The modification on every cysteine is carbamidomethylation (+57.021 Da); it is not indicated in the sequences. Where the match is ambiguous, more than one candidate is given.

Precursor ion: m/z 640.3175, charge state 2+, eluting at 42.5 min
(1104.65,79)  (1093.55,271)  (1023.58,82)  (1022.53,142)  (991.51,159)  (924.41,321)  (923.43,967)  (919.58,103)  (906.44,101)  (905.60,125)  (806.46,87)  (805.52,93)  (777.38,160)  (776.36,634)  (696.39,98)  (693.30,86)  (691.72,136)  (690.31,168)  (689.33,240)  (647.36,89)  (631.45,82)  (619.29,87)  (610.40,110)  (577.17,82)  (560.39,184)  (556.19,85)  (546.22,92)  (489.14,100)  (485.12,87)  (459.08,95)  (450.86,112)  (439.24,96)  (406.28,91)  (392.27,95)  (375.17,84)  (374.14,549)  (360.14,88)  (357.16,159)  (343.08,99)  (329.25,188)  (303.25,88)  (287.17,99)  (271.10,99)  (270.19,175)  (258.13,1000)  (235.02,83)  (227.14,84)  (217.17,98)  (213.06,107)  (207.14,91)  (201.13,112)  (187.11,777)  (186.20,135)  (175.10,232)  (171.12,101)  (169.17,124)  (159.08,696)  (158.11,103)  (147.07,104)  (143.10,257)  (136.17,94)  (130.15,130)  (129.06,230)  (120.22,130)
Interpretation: SVAVFSEADAGAR
Assignment confidence: very strong, 99%
Error: +0.0 ppm; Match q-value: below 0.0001; Stretches of unproven order: S1-V2, G11-A12
Annotated peaks: 175.10 y1+, 303.25 y3+, 374.14 y4+, 489.14 y5+, 560.39 y6+, 689.33 y7+, 776.36 y8+, 923.43 y9+, 1022.53 y10+, 1093.55 y11+, 187.11 b2+, 258.13 b3+, 158.11 y1-NH3+, 169.17 b2-H2O+, 159.08 a2+, 329.25 a4+, 357.16 b4+ or y4-NH3+, 631.45 prec-H2O++, 120.22 imm(F), 375.17 y4+ iso1, 777.38 y8+ iso1, 924.41 y9+ iso1, 1023.58 y10+ iso1

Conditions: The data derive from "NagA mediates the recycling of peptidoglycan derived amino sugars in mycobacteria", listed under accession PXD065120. Taxon: Mycolicibacterium smegmatis. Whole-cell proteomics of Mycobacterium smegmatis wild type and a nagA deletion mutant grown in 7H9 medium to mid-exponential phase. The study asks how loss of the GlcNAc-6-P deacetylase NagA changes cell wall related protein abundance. Cells grown in 7H9 to OD600 0.8, lysed by lysozyme, bead-beating and sonication; proteins run briefly on SDS-PAGE, in-gel trypsin digestion; nanoLC on Orbitrap Fusion, HCD, label-free. Experimental condition: material: whole cells; medium: Middlebrook 7H9; time: mid-exponential phase (OD600 0.8); genotype: nagA deletion mutant. Proteins were cut into peptides with trypsin. The data come from Orbitrap Fusion. Fragments were measured at unit resolution, so match them within 0.5 m/z.